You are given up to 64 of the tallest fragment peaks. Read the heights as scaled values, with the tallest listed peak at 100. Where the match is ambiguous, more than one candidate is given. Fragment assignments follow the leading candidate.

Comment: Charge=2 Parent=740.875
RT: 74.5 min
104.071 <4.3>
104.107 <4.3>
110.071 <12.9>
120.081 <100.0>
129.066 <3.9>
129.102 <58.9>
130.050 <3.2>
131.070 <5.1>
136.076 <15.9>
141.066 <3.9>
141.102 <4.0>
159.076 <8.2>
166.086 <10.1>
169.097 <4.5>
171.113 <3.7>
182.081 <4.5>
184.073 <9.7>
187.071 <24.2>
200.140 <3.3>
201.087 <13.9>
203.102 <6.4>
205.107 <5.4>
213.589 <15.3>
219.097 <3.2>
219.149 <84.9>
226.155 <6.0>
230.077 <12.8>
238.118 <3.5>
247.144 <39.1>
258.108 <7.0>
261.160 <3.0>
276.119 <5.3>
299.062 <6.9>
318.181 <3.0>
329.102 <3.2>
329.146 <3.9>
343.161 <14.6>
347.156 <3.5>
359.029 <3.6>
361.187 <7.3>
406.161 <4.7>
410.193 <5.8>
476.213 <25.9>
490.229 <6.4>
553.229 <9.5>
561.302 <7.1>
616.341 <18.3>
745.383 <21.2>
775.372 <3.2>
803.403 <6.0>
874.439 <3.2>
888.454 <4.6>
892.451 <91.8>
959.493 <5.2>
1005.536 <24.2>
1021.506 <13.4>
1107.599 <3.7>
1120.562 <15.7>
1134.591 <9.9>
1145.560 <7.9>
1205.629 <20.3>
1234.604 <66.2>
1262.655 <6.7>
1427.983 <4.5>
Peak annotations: y2+ 219.097 | y3+ 276.119 | y4+ 347.156 | y6+ 616.341 | y7+ 745.383 | y8+ 892.451 | y9+ 1005.536 | y10+ 1120.562 | y11+ 1234.604 | b2+ 247.144 | b3+ 361.187 | b4+ 476.213 | b8+ 1021.506 | b9+ 1134.591 | b10+ 1205.629 | b11+ 1262.655 | y2-H2O+ 201.087 | y3-H2O+ 258.108 | y4-H2O+ 329.146 | y8-H2O+ 874.439 | a2+ 219.149 | AG internal 129.066 | GE-CO internal 159.076 | GE internal 187.071 | ND internal 230.077 | IF internal 261.160 | NDI internal 343.161 | NDIF internal 490.229 | F immonium 120.081
Putative peptide: FVNDIFERIAGEA (0.99)
Modifications: none | Monoisotopic mass: 1479.7358 Da | Intensity explained: 71% | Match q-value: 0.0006 | Precursor neutral mass: 1479.735 Da | Order not shown by the fragments: F1-V2, E12-A13

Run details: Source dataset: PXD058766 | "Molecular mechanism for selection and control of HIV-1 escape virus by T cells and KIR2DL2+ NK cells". The study's record names Homo sapiens and Human immunodeficiency virus 1. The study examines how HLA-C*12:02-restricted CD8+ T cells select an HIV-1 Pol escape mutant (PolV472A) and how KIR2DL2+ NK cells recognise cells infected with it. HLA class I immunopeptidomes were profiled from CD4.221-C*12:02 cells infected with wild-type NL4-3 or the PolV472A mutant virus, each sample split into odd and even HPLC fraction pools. The sample: strain: CD4.221-C*12:02; material: B lymphoblastoid cells; treatment: HIV-1 NL4-3 PolV472A infection; genotype: virus Pol V472A mutant; time: 3 days post infection; extract: HLA class I peptides (W6/32 immunoprecipitation); fraction: even fraction pool. Protease digestion: not performed. For these measurements the instrument was Q Exactive HF.